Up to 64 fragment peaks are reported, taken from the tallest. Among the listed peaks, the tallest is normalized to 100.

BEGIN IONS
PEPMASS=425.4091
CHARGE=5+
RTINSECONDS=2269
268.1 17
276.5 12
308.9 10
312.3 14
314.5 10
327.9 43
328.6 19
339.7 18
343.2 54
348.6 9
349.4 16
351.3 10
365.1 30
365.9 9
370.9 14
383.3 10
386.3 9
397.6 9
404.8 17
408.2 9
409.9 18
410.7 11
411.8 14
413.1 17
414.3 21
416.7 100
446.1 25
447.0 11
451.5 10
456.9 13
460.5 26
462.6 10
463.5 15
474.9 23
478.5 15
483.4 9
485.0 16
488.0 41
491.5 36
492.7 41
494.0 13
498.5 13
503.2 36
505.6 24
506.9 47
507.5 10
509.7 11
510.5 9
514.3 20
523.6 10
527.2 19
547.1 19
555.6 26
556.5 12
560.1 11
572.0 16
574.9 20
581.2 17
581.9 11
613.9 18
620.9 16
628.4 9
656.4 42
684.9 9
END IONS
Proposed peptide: (cam)-VKVKDQEEEGPHFC(cam)AHR (tentative, 45%) / VK(cam)VKDQEEEGPHFC(cam)AHR (speculative, 20%) / VKVK(cam)DQEEEGPHFC(cam)AHR (speculative, 10%) / VKVKD(cam)QEEEGPHFC(cam)AHR (speculative, 5%)
Positional isomers that this scan does not fully resolve.
Observed mass: 2122.009 Da
What each peak is for the first candidate:
- 312.3: y2+
- 327.9: y8+++
- 383.3: y3+
- 491.5: y8++
- 507.5: b8++
- 572.0: b9++
- 656.4: y16+++
- 684.9: y11++

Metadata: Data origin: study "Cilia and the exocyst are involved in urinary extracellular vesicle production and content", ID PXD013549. The sample originates from Canis lupus familiaris. Experimental condition: strain: MDCK; material: extracellular vesicles from conditioned medium; medium: MEM with 5% exosome-depleted FBS; extract: ultracentrifugation pellet, tryptic digest. Digestion was done with trypsin. Instrument = LTQ Orbitrap Elite. Expect fragment mass errors of up to 0.5 m/z.